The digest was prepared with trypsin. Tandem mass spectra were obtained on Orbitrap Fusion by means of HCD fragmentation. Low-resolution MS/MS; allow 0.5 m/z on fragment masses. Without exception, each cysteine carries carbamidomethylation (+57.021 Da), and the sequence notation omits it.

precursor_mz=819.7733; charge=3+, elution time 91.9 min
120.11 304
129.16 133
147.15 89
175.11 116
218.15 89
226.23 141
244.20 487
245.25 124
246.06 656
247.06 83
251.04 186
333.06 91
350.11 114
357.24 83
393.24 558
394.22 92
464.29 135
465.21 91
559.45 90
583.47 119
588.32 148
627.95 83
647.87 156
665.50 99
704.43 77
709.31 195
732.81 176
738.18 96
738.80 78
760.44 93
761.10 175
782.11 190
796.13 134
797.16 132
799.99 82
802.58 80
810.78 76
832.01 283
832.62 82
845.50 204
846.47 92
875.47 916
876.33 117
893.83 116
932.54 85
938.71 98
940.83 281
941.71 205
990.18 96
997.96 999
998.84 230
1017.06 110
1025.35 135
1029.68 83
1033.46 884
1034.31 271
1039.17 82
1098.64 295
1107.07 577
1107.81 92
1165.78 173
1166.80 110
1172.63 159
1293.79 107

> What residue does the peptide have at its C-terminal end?
K (lysine).

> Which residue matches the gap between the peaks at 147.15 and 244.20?
The observed gap, 97.05, agrees with the residue mass of proline (P), 97.05.

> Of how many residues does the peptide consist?
Residue count: 22.

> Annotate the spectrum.
997.96: y18 2+ | 875.47: y16 2+ | 1033.46: y19 2+ or b10-H2O | 246.06: b2 | 1107.07: y20 2+ | 393.24: b3 | 244.20: y2 | 120.11: imm. F | 940.83: y17 2+ | 709.31: b6 | 782.11: y21 3+ | 1165.78: y10 | 1172.63: y21 2+ | 647.87: y11 2+ | 226.23: y2-H2O | 464.29: b4 | 796.13: y14 2+ | 129.16: y1-H2O | 1166.80: y10 isotope | 1293.79: y11 | 760.44: y13 2+ | 394.22: b3 isotope | 1107.81: b20 2+ | 559.45: y5 | 147.15: y1 | 218.15: a2 | 357.24: y3

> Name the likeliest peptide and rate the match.
(carb)-AMFANMSAALIKHEQIVTTLPK
Match confidence: probable

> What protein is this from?
Large ribosomal subunit protein bL17 (rplQ, A9W4R4), residues 19 to 40.

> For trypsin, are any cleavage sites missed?
1 altogether: after K12.

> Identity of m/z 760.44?
For m/z 760.44, the assignment is y13 2+: the last 13 residues (LIKHEQIVTTLPK), charge 2+.

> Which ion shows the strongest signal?
The peak at m/z 997.96 is the ion y18 2+, which here means the last 18 residues (NMSAALIKHEQIVTTLPK), charge 2+.